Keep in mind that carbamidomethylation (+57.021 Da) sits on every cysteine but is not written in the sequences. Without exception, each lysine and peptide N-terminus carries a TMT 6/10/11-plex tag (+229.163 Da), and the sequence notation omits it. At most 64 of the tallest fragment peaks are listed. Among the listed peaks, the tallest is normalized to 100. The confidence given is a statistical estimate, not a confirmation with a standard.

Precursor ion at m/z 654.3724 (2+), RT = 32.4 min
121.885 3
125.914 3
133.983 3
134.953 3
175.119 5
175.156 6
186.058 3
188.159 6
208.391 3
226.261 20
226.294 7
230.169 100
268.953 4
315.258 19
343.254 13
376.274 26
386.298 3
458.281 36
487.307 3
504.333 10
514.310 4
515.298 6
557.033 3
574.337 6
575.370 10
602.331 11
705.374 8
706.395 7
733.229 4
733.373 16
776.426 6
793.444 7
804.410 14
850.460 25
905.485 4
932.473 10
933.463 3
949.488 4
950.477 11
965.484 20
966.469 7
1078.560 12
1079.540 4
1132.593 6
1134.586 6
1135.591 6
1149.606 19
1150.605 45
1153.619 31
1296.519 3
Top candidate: LDGSMAQK
Probability correct: 99%
Could also be: n/a
Modified residues: only the fixed ones
Elemental formula: C50[13C]8H100N12[15N]2O17S
Precursor mass error: -1.4 ppm
Backbone bonds with an ion: 7 of 7
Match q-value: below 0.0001
Protein match: Helicase-like transcription factor (HLTF, Q14527)
Species: Homo sapiens
Annotated peaks:
| m/z | ion |
|---|---|
| 376.274 | y1 +K |
| 504.333 | y2 +Q |
| 575.370 | y3 +A |
| 793.444 | y5 +SM |
| 850.460 | y6 +G |
| 965.484 | y7 +D |
| 343.254 | b1 +L |
| 458.281 | b2 +D |
| 515.298 | b3 +G |
| 602.331 | b4 +S |
| 733.373 | b5 +M |
| 804.410 | b6 +A |
| 932.473 | b7 +Q |
| 776.426 | y5-NH3 |
| 315.258 | a1 |
| 487.307 | a3 |
| 574.337 | a4 |
| 705.374 | a5 |
| 230.169 | whole tag |

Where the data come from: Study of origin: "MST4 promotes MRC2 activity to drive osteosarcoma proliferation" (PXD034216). Sample source (organism): Homo sapiens. Sample details: strain: SaOS-2; material: osteosarcoma cells; tmt mix: MST4 overexpression and empty vector control, three replicates each. The digest was prepared with trypsin. Tandem mass spectra were obtained on Orbitrap Fusion by means of HCD fragmentation.